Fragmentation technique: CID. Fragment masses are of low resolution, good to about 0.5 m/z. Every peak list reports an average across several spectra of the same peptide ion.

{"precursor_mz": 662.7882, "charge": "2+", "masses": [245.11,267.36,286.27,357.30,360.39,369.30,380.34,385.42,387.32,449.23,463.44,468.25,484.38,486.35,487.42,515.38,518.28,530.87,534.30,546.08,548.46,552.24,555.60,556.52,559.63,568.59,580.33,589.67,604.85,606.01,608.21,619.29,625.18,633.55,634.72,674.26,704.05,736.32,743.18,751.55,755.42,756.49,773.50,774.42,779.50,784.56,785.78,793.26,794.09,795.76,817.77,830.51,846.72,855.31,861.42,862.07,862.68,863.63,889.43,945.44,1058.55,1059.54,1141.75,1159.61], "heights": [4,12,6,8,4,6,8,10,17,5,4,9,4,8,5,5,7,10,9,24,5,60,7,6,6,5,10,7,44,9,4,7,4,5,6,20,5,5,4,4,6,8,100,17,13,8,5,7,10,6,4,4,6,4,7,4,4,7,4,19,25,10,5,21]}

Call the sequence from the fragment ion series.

For the precursor at m/z 662.7882 in charge state 2+, the neutral mass is 1323.562 Da.

y ladder from the C-terminus, baseline water + proton = 19.018:
y2 267.36: +248.34 = possibly F + T, or M(+15.99) + T
y3 380.34: +112.98 = L/I
y5 552.24: +171.90 = possibly A + T, or D + G
y7 779.50: +227.26 = possibly A + R, or K/Q + V, or L/I + N
From the last y ion to the intact peptide (MH+): 545.07 = unidentified residues

b ladder, starting at 1.007 for a proton, read from the N-terminus:
b2 245.11: +244.10 = possibly D + E, or F + P, or L/I + M, or M(+15.99) + P
b3 360.39: +115.28 = D
b4 546.08: +185.69 = W
b5 674.26: +128.18 = K/Q
b6 773.50: +99.24 = V
b7 830.51: +57.01 = G
b8 945.44: +114.93 = D
b9 1058.55: +113.11 = L/I
b10 1159.61: +101.06 = T
The last b ion falls 146.95 short of MH+ minus water, which corresponds to F

Sequence with mass gaps: <244.10>DW(K/Q)VGDLTF. Read L as L or I.

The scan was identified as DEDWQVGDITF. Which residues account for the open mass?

DE weighs 244.070, for the gap of 244.10.
Whole peptide: calculated 1323.562 Da, measured 1323.562.

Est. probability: 0.99
Fragment ions: 245.11 -> b2 | 267.36 -> y2 | 360.39 -> b3 | 380.34 -> y3 | 518.28 -> a4 | 534.30 -> y5-H2O | 546.08 -> b4 | 552.24 -> y5 | 633.55 -> y6-H2O | 674.26 -> b5 | 755.42 -> b6-H2O | 756.49 -> b6-NH3 | 773.50 -> b6 | 774.42 -> b6+i | 779.50 -> y7 | 830.51 -> b7 | 945.44 -> b8 | 1058.55 -> b9 | 1059.54 -> b9+i | 1159.61 -> b10